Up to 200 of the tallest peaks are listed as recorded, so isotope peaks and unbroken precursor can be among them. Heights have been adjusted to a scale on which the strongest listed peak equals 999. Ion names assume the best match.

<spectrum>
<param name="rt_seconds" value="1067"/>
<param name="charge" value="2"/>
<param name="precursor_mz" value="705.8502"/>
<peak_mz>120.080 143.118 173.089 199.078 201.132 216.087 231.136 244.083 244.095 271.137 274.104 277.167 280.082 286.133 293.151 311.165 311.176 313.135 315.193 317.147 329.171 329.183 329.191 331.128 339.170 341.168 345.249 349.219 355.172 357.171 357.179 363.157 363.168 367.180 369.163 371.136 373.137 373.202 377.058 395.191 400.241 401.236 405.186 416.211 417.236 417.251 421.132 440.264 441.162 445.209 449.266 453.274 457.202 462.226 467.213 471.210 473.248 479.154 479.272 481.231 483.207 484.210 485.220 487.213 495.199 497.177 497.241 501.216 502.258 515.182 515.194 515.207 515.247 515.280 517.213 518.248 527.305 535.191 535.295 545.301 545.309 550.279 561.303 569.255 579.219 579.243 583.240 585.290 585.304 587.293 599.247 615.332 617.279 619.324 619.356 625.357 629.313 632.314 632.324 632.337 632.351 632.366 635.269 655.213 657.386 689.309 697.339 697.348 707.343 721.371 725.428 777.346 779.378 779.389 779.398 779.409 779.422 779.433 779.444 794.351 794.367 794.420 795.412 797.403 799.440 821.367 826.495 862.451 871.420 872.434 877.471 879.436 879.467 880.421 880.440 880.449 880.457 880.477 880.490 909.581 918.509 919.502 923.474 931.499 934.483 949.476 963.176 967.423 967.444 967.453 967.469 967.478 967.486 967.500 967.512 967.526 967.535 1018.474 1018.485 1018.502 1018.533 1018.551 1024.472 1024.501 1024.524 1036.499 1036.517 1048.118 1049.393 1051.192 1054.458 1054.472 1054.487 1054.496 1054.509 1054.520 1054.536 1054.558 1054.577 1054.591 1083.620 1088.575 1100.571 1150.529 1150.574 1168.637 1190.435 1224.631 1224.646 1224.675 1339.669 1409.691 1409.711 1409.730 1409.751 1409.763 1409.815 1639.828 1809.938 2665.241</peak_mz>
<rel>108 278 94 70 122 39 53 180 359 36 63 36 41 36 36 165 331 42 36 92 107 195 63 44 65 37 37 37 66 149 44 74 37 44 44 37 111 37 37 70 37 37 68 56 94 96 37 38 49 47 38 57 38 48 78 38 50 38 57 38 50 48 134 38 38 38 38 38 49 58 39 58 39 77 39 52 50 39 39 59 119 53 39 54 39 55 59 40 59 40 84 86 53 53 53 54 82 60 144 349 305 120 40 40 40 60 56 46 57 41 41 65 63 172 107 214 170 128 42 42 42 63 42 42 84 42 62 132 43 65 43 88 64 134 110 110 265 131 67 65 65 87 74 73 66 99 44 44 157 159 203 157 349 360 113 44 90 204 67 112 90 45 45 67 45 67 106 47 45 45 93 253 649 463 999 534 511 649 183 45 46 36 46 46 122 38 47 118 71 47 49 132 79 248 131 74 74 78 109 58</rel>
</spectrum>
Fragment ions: [(417.251, "y3 +RIE"), (545.309, "y4 +Q"), (632.337, "y5 +S"), (779.409, "y6 +F"), (880.449, "y7 +T"), (967.486, "y8 +S"), (1054.520, "y9 +S"), (1224.631, "y11 +GI"), (1339.669, "y12 +D"), (244.095, "b3 +ADG"), (357.171, "b4 +I"), (632.324, "b12++"), (527.305, "y4-H2O"), (862.451, "y7-H2O"), (949.476, "y8-H2O"), (1036.499, "y9-H2O"), (1150.574, "y10-NH3"), (339.170, "b4-H2O"), (329.183, "a4"), (697.339, "p-NH3++"), (363.168, "int FSQ"), (120.080, "F immonium")]
Matches:
1. ADGISSTFSQRIE	almost certain, 99%
Modifications: none
Matched intensity: 18%
Bonds covered: 11 of 12
Species: Homo sapiens
Neutral mass: 1409.686 Da
Order taken from the database: R11-I12

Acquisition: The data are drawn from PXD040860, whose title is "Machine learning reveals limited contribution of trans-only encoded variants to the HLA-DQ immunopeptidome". The origin of the sample is Homo sapiens. Recorded for this sample: run type: fraction series; strain: IHW09052; material: HLA-homozygous B lymphoblastoid cells; medium: RPMI with 15% fetal bovine serum and sodium pyruvate; extract: HLA-DQ-bound peptides (SPVL3 antibody affinity eluate); fraction: RP-HPLC fraction 20. Digestion enzyme: none used. MS instrument: TripleTOF 5600.